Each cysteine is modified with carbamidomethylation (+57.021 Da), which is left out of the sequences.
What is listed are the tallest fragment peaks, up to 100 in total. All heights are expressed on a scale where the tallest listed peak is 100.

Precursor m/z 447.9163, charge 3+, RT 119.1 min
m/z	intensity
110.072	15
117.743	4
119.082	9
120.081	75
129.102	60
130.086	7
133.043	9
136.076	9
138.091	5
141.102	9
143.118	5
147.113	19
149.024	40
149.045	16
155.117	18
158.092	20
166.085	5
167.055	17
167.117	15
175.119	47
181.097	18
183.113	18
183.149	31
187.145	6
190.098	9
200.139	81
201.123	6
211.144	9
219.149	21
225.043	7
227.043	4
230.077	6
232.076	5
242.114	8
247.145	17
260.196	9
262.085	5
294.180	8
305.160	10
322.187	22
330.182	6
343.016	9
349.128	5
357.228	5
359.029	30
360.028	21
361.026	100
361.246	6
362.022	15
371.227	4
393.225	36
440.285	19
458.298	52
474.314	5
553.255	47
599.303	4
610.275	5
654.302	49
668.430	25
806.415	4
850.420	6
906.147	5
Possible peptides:
#1 KVFVTLTCAFR	0.99
Molecular formula: C62H100N16O15S; Error: -0.3 ppm; Share of listed intensity explained: 29%; From protein: Beta-arrestin-2 (ARRB2, P32121); Protein positions: 53-63; Precursor neutral mass: 1340.727 Da; Order not shown by the fragments: K1-L6
What each peak is:
mz,ion
120.081,immonium F
133.043,immonium C(cam)
158.092,y1-17
175.119,y1
211.144,b2-17
305.160,y2-17
322.187,y2
357.228,b3-18
393.225,y3
553.255,y4
654.302,y5
850.420,y7-18

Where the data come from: organism=Homo sapiens. Conditions of this sample: material: peripheral blood mononuclear cells; treatment: inflammatory stimulation; extract: cytoplasmic protein fraction; method: Q Exactive, shotgun LC-MS/MS. Cleaved with trypsin. Fragmentation by HCD.